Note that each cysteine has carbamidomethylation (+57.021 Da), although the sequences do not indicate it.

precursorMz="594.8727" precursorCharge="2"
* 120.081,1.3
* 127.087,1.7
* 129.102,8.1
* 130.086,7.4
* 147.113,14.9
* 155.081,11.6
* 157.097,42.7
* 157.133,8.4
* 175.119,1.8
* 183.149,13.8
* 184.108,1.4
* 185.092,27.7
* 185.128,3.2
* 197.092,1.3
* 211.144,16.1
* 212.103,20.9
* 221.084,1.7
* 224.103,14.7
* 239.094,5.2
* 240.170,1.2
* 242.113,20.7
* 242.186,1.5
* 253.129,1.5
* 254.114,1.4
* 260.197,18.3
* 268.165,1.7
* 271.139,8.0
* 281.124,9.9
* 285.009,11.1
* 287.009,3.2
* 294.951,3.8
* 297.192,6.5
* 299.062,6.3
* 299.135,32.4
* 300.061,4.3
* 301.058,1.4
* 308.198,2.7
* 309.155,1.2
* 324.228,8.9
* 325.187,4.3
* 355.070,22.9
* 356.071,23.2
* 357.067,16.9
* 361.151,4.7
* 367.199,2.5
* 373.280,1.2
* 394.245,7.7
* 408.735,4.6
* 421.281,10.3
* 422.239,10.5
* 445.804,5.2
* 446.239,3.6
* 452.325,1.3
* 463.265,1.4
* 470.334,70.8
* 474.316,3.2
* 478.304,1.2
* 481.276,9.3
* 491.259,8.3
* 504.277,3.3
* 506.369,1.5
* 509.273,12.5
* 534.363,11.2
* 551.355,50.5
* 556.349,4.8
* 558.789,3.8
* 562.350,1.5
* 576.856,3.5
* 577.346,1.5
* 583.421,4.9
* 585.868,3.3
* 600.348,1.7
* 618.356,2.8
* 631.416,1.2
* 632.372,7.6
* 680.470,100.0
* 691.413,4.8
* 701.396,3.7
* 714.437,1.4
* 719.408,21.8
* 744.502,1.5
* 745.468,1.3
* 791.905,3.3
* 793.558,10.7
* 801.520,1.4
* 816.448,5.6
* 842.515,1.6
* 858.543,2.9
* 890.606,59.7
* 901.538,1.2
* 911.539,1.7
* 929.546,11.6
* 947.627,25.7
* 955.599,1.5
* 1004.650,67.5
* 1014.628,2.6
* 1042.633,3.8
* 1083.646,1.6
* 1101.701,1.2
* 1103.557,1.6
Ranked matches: {"SPGGPLPLPLLK": "99%"}
Chemical formula: C57H97N13O14
Monoisotopic mass: 1187.7278 Da
Mass error: +2.6 ppm
Cleavages seen: 11 of 11
Precursor neutral mass: 1187.731 Da
Stretches of unproven order: none
What each peak is: 127.087 [int(PG-CO)], 129.102 [y1-H2O], 130.086 [y1-NH3], 147.113 [y1], 155.081 [int(PG)], 157.097 [a2], 183.149 [int(PL-CO)], 185.092 [b2], 211.144 [int(PL)], 212.103 [int(PGG)], 224.103 [b3-H2O], 242.113 [b3], 242.186 [y2-H2O], 260.197 [y2], 268.165 [int(GPL)], 271.139 [a4], 281.124 [b4-H2O], 299.135 [b4], 308.198 [int(PLP)], 309.155 [int(PGGP)], 324.228 [int(LPL)], 325.187 [int(GGPL)], 373.280 [y3], 421.281 [int(PLPL)], 422.239 [int(PGGPL)], 445.804 [y8(2+)], 452.325 [y4-H2O], 470.334 [y4], 474.316 [y9(2+)], 481.276 [a6], 491.259 [b6-H2O], 509.273 [b6], 534.363 [int(PLPLL)], 551.355 [y11(2+)], 583.421 [y5], 585.868 [prec-H2O(2+)], 631.416 [int(PLPLPL)], 680.470 [y6], 691.413 [a8], 701.396 [b8-H2O], 719.408 [b8], 793.558 [y7], 890.606 [y8], 911.539 [b10-H2O], 929.546 [b10], 947.627 [y9], 1004.650 [y10], 1014.628 [a11], 1042.633 [b11], 1101.701 [y11]

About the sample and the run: The sample is from Homo sapiens. For these spectra the fragmentation method was HCD.